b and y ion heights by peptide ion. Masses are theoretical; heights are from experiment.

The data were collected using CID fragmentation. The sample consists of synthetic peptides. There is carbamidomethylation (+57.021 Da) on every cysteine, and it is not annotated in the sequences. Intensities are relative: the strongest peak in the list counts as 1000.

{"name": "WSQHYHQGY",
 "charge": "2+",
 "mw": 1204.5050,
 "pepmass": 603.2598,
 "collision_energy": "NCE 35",
 "moz": [182.081,239.103,274.119,351.653,367.161,402.177,420.183,466.704,484.212,504.220,510.220,512.723,539.236,667.283,702.299,804.342,839.358,932.401,967.417,1019.433],
 "i": [70,40,30,20,190,30,110,110,1000,540,170,790,180,300,170,280,520,90,40,90],
 "label": ["y1","y2","b2","b5^2","y3","b3","b6^2","y7^2","b7^2","y4","y8^2","b8^2","b4","y5","b5","y6","b6","y7","b7","y8"]}

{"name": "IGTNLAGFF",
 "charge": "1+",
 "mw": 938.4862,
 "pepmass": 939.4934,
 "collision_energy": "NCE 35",
 "moz": [386.203,441.213,499.287,554.297,570.325,627.346,668.340,769.388,774.414,826.409],
 "i": [82,27,151,96,329,164,68,68,1000,27],
 "label": ["b4","y4","b5","y5","b6","b7","y6","y7","b8","y8"]}

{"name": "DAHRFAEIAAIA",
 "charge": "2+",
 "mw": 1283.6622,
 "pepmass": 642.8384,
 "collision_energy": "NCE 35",
 "moz": [470.735,506.254,541.773,585.325,598.315,698.337,827.379,940.464,1011.501,1082.538],
 "i": [30,180,1000,20,700,10,20,50,40,70],
 "label": ["b8^2","b9^2","b10^2","y11^2","b11^2","b6","b7","b8","b9","b10"]}

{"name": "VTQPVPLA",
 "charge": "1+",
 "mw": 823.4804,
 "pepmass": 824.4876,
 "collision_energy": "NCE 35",
 "moz": [300.192,329.182,426.235,496.313,525.303,622.356,624.372,735.440],
 "i": [320,60,60,760,1000,380,100,460],
 "label": ["y3","b3","b4","y5","b5","b6","y6","b7"]}

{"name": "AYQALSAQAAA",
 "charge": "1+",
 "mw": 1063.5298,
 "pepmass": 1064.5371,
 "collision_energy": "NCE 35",
 "moz": [434.203,518.257,547.287,631.341,634.320,702.378,705.357,830.437,833.415,904.452,975.489],
 "i": [10,10,30,10,50,30,80,30,160,730,1000],
 "label": ["b4","y6","b5","y7","b6","y8","b7","y9","b8","b9","b10"]}

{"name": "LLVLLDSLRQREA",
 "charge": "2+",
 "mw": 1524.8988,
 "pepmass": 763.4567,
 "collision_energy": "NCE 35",
 "moz": [227.175,326.244,375.199,430.241,439.328,487.754,503.257,512.332,544.296,552.412,576.361,600.838,650.373,654.411,659.358,667.439,706.915,718.933,754.471,772.442,859.474,867.555,974.501,1023.656,1087.585,1151.715,1200.670,1307.816],
 "i": [40,90,40,630,40,50,80,10,30,30,20,80,150,300,60,110,860,1000,560,10,260,20,50,140,20,40,30,20],
 "label": ["b2","b3","y3","y7^2","b4","y8^2","y4","b9^2","y9^2","b5","b10^2","y10^2","y11^2","b11^2","y5","b6","y12^2","b12^2","b7","y6","y7","b8","y8","b9","y9","b10","y10","b11"]}

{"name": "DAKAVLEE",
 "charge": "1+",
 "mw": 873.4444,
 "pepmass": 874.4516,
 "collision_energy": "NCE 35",
 "moz": [315.166,386.203,390.187,485.272,489.255,560.293,598.356,688.388,727.398,759.425],
 "i": [40,170,20,560,10,50,800,210,1000,330],
 "label": ["b3","b4","y3","b5","y4","y5","b6","y6","b7","y7"]}

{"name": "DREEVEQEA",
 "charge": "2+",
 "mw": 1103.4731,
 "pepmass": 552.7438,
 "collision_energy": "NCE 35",
 "moz": [219.098,272.135,315.148,347.156,379.669,401.178,443.699,476.199,495.230,508.220,530.221,575.267,629.289,704.310,758.332,833.352,886.390,1015.433],
 "i": [60,20,20,100,30,30,90,240,70,1000,170,70,460,40,320,20,330,20],
 "label": ["y2","b2","b5^2","y3","b6^2","b3","b7^2","y4","y8^2","b8^2","b4","y5","b5","y6","b6","y7","b7","b8"]}

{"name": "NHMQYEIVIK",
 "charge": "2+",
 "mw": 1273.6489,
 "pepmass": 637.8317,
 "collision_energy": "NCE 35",
 "moz": [252.109,260.197,359.265,383.150,458.703,472.349,508.237,511.208,580.810,601.392,674.271,764.455,803.314,892.514,916.398,1015.467,1023.554,1128.551],
 "i": [317,98,73,171,49,171,49,98,463,49,49,219,146,366,219,293,1000,171],
 "label": ["b2","y2","y3","b3","b7^2","y4","b8^2","b4","y9^2","y5","b5","y6","b6","y7","b7","b8","y8","b9"]}